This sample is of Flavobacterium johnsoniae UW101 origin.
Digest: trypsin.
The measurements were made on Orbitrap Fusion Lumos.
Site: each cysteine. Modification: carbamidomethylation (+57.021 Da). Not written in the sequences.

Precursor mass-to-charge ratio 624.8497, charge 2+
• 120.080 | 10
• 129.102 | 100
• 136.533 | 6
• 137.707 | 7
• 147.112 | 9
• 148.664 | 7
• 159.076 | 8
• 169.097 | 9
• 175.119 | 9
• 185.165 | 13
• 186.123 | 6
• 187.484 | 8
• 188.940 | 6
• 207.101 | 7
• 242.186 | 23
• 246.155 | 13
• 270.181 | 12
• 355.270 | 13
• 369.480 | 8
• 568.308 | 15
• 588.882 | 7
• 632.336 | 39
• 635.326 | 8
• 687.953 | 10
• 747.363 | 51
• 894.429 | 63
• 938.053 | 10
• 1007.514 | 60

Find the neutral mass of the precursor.
1247.685 Da, from (m/z − 1.00728) × 2.

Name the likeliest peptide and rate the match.
IKLFN[Deamidated]GSLEAR
Probability: 99%
Runners-up: n/a

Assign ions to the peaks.
* 894.429 = y8
* 1007.514 = y9
* 747.363 = y7
* 632.336 = y6
* 242.186 = b2
* 568.308 = y10^2
* 355.270 = b3
* 246.155 = y2
* 120.080 = imm(F)
* 175.119 = y1

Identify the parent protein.
RNA methylase (Fjoh_2495, A5FH00), residues 358 to 368.

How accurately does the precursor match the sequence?
The calculated m/z comes out at 624.8510, for an error of -2.0 ppm.

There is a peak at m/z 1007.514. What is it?
That peak, m/z 1007.514, is y9: the last 9 residues (LFNGSLEAR), charge 1+.

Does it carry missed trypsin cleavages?
Missed cleavage count: 1; located after K2.